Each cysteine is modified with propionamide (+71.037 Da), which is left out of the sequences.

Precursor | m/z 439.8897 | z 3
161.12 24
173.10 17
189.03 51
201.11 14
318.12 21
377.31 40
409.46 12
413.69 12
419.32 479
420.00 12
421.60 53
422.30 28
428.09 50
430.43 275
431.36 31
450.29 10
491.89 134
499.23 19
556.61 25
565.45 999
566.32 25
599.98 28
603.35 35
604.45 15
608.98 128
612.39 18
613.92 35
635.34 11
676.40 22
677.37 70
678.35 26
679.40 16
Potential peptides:
1. TSFGQNALQHSK, probability 0.99
Mods: none
Elemental formula: C56H88N18O19
Bond coverage: 3 of 11
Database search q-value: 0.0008
Stretches of unproven order: G4-K12
Peak labels: 565.45 is y10^2; 491.89 is y9^2; 608.98 is y11^2; 189.03 is b2; 377.31 is y10^3; 161.12 is a2

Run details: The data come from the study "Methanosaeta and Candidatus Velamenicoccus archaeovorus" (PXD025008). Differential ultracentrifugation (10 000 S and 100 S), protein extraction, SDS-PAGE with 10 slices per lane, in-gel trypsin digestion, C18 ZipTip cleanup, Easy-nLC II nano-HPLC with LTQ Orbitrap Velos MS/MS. Experimental condition: run type: fraction series; organism: Methanosaeta and Candidatus Velamenicoccus archaeovorus (enrichment culture); material: cells; medium: methanogenic medium with limonene as carbon source; extract: 10 000 S pellet (10kS cells); fraction: gel slice 02. The peptides come from proteins digested with trypsin. The spectra come from LTQ Orbitrap Velos, and fragmentation was by CID. Fragments were measured at unit resolution, so match them within 0.5 m/z.